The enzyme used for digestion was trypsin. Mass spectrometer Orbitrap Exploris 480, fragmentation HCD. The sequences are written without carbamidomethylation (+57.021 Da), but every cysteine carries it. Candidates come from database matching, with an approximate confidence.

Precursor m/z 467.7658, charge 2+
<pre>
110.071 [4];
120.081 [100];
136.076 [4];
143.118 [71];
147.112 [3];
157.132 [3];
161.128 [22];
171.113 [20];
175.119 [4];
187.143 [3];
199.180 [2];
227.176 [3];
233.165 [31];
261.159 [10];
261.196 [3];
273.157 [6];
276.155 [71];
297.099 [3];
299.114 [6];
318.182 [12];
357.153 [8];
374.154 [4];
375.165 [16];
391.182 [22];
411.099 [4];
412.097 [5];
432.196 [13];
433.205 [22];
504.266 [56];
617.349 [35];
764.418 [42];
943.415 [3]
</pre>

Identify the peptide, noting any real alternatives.
1. VAFLLDEK 0.99

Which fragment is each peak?
mz,ion
120.081,immonium F
143.118,a(2)
147.112,y(1)
171.113,b(2)
199.180,LL-CO internal
227.176,LL internal
233.165,FL-CO internal
261.159,FL internal
276.155,y(2)
318.182,b(3)
374.154,y(3)-NH3
391.182,y(3)
504.266,y(4)
617.349,y(5)
764.418,y(6)

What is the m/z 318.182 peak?
Ion: b(3). m/z: 318.182. Corresponds to the first 3 residues (VAF), charge 1+.

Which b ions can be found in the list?
b2 and b3.